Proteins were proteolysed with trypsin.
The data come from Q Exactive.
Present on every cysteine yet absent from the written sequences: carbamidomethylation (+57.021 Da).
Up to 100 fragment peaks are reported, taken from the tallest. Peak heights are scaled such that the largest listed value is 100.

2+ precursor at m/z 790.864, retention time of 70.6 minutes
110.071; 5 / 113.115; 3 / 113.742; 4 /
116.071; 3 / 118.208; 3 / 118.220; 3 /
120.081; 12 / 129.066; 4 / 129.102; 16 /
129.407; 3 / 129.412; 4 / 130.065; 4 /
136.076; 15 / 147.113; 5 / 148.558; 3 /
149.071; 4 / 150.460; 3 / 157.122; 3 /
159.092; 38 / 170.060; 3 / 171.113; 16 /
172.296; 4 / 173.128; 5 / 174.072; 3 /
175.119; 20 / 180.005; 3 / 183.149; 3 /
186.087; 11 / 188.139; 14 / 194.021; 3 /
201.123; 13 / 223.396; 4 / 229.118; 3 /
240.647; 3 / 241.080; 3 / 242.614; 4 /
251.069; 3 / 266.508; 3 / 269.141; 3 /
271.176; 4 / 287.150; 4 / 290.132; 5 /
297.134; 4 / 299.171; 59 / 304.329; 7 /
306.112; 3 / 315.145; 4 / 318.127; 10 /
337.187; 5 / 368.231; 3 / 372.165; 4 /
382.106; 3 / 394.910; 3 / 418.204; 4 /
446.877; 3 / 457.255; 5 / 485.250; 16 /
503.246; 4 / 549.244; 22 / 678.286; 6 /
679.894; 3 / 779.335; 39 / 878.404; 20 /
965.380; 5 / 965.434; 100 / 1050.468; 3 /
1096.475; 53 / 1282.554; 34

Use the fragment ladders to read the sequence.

Since the precursor at m/z 790.864 has charge 2+, its neutral mass is 1579.713 Da.

y series, reading in from the C-terminus, initial value water plus a proton (19.018):
y1 175.119: +156.101 = R
y3 418.204: +243.085 = a mass that would fit D + Q, or E + N, or G + W
y4 549.244: +131.040 = M
y5 678.286: +129.042 = E
y6 779.335: +101.049 = T
y7 878.404: +99.069 = V
y8 965.434: +87.030 = S
y9 1096.475: +131.041 = M
y10 1282.554: +186.079 = W
Gap from the last y ion to MH+: 298.17 = an unassigned stretch

Series: b; read from: N-terminus; start: a proton (1.007):
b2 171.113: +170.106 = a mass that would fit A + V, or G + L/I
b3 299.171: +128.058 = Q
b4 485.250: +186.079 = W

Result: [gap 170.106]QWMSVTEM[gap 243.085]R, incomplete where a mass is shown.

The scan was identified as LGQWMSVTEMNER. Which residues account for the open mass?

170.106 Da is LG, whose residues add up to 170.106.
243.085 Da is NE, whose residues add up to 243.086.
Peptide mass: 1579.712 Da (calculated).

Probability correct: 99%
Matched peaks: 965.434 -> y8, 299.171 -> b3, 1096.475 -> y9, 779.335 -> y6, 159.092 -> imm(W), 1282.554 -> y10, 549.244 -> y4, 878.404 -> y7, 175.119 -> y1, 171.113 -> b2, 485.250 -> b4, 201.123 -> internal-VT, 186.087 -> internal-GQ, 318.127 -> internal-WM, 678.286 -> y5, 290.132 -> internal-WM-28, 457.255 -> a4, 173.128 -> internal-VT-28, 271.176 -> a3, 315.145 -> internal-QW, 372.165 -> internal-GQW, 418.204 -> y3, 287.150 -> internal-QW-28